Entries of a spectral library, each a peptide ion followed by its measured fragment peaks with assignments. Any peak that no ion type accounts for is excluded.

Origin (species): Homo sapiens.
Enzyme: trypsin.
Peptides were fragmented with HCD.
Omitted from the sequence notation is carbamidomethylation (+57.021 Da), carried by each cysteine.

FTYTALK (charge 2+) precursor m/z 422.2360
221.129	83	a2+
231.113	8	b2-H2O+
237.123	20	TY-CO internal
242.187	7	y2-H2O+
247.108	25	TY-H2O internal
249.124	20	b2+
260.197	44	y2+
265.118	20	TY internal
286.177	5	TAL internal
318.145	55	YTA-H2O internal
331.234	37	y3+
336.157	24	YTA internal
348.156	13	TYT-H2O internal
366.166	9	TYT internal
394.178	3	b3-H2O+
432.282	48	y4+
437.204	10	TYTA internal
449.241	4	YTAL internal
577.338	9	y5-H2O+
595.347	100	y5+
678.381	12	y6-H2O+
696.394	83	y6+
P(correct): 99%